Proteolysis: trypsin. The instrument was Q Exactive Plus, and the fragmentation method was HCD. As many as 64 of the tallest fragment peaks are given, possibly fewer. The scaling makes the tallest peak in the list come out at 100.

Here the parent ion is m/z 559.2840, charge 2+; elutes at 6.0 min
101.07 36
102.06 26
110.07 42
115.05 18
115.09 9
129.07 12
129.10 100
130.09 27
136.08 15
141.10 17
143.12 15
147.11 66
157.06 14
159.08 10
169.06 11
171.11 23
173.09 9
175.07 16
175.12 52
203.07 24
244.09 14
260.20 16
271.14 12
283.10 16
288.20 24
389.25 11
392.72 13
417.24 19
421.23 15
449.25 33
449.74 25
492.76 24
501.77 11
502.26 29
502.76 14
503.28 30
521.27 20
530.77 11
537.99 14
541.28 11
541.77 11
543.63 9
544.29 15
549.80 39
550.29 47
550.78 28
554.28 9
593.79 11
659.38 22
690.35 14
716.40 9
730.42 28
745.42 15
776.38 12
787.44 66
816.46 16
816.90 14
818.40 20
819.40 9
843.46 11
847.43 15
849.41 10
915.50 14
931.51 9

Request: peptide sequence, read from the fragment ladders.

The precursor at m/z 559.2840, charge 2+, has a neutral mass of 1116.553 Da.

The y series goes from the C-terminus, and its starting value is water plus a proton (19.018):
y1 175.12: +156.10 = R
y2 288.20: +113.08 = L/I
y3 417.24: +129.04 = E
y(n) 659.38: +242.14 = a gap (could be E + L/I, or K + N, in either order)
y(n) 730.42: +71.04 = A
y(n) 787.44: +57.02 = G
y(n) 915.50: +128.06 = Q
Subtracting the last y ion from MH+: 202.06 = a gap (could be A + M, or C + V, or D + S, in either order)

What the steps support is [gap 202.06]QGA[gap 242.14]ELR; they leave the rest open. L = Leu or Ile.

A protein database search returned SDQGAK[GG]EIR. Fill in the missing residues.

Gap 202.06 -> SD (202.059)
Gap 242.14 -> K[GG] (242.138)
Total: 1116.552 Da calculated, 1116.553 Da from the precursor.

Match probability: 0.99
What each peak is: imm(Q) 101.07, imm(E) 102.06, a2 175.07, y1 175.12, b2 203.07, y2 288.20, y3 417.24, y7-H2O++ 449.25, y7-NH3++ 449.74, y4 659.38, y5 730.42, y6 787.44, y7 915.50